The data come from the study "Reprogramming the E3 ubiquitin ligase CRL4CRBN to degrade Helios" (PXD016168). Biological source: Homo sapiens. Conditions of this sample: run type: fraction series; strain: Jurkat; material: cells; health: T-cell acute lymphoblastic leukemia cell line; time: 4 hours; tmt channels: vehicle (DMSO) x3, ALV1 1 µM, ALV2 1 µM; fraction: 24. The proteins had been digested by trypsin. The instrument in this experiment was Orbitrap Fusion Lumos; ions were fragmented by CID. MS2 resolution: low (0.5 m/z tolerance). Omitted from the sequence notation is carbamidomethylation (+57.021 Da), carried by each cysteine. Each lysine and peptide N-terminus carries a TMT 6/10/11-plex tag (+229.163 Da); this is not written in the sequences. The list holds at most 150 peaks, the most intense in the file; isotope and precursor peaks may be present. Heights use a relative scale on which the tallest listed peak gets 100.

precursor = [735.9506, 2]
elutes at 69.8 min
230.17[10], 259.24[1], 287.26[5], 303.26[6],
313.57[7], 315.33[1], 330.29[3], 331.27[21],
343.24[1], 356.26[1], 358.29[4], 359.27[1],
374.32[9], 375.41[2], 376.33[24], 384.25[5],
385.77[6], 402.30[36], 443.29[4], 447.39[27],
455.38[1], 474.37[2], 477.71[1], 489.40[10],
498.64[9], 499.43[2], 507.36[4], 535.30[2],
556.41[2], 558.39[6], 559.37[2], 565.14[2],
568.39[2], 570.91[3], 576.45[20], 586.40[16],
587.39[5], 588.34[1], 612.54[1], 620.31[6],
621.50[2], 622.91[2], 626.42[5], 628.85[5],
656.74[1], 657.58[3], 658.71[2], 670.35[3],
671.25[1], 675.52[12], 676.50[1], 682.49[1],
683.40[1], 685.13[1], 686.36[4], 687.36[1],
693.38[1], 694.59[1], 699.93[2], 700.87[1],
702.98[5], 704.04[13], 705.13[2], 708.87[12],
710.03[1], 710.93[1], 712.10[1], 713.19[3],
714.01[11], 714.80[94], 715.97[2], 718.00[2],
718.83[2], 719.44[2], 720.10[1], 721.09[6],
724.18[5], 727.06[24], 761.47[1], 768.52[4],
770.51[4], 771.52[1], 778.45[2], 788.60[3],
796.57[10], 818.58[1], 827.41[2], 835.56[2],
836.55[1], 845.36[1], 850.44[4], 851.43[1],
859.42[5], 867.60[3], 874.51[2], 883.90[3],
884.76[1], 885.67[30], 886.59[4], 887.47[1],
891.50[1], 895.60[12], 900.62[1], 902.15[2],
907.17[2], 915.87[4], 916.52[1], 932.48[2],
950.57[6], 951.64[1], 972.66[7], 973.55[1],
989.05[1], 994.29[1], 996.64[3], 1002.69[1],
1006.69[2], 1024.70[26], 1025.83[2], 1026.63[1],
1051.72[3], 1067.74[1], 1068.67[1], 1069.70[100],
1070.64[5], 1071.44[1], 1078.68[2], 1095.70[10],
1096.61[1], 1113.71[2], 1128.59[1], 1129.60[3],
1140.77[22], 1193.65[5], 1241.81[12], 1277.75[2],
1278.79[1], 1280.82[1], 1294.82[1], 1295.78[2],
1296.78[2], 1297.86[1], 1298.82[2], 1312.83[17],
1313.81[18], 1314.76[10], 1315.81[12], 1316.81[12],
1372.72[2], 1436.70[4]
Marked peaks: [(376.33, "y1 +K"), (447.39, "y2 +A"), (576.45, "y3 +E"), (675.52, "y4 +V"), (788.60, "y5 +L"), (885.67, "y6 +P"), (972.66, "y7 +S"), (1069.70, "y8 +P"), (1140.77, "y9 +A"), (570.91, "y9++"), (331.27, "b1 +T"), (402.30, "b2 +A"), (586.40, "b4 +PS"), (796.57, "b6 +PL"), (895.60, "b7 +V"), (1024.70, "b8 +E"), (1095.70, "b9 +A"), (358.29, "y1-H2O"), (657.58, "y4-H2O"), (770.51, "y5-H2O"), (1051.72, "y8-H2O"), (384.25, "b2-H2O"), (303.26, "a1"), (374.32, "a2"), (768.52, "a6"), (996.64, "a8"), (727.06, "prec-H2O++"), (587.39, "b4 13C"), (676.50, "y4 13C"), (886.59, "y6 13C"), (973.55, "y7 13C"), (1025.83, "b8 13C"), (1070.64, "y8 13C"), (1096.61, "b9 13C")]
First choice: TAPSPLVEAK
Assignment confidence: confident, 99%
Other candidates: none found
Formula: C61[13C]8H117N13[15N]2O19; Share of listed intensity explained: 50%; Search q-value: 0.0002; Organism: Homo sapiens; Neutral mass: 1469.887 Da; Order taken from the database: none